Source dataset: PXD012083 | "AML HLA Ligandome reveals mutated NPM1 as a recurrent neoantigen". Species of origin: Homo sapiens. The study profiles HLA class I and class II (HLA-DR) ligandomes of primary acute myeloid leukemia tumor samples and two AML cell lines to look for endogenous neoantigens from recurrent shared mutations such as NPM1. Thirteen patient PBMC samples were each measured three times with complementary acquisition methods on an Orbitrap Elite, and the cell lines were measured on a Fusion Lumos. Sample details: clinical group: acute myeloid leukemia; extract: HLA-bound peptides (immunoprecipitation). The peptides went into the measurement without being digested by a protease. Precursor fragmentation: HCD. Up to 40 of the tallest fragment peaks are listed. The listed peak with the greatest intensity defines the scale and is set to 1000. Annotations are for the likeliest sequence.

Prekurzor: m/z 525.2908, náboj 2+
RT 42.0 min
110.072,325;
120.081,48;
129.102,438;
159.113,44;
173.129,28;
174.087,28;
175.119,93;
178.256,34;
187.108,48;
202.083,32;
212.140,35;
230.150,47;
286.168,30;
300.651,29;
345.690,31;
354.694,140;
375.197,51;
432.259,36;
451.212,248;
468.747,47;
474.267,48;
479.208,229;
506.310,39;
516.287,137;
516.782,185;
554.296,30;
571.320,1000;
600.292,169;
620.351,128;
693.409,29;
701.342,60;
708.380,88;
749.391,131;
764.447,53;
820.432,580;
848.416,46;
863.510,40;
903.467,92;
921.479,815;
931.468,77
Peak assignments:
506.310 → y4
620.351 → y5 +N
749.391 → y6 +E
375.197 → y6(2+)
820.432 → y7 +A
921.479 → y8 +T
230.150 → b2 +KT
903.467 → y8-H2O
212.140 → b2-H2O
516.287 → precursor-H2O(2+)
516.782 → precursor-NH3(2+)
120.081 → imm. F
Best hit: KTAENFRAL
Certainty: fairly high
Close rivals: KTAEFQVAR (very low)
Different peptides fit this precursor.
Modified residues: none | Molecular formula: C46H76N14O14 | Theoretical neutral mass: 1048.5665 Da | Share of listed intensity explained: 40% | Cleavages seen: 5 of 8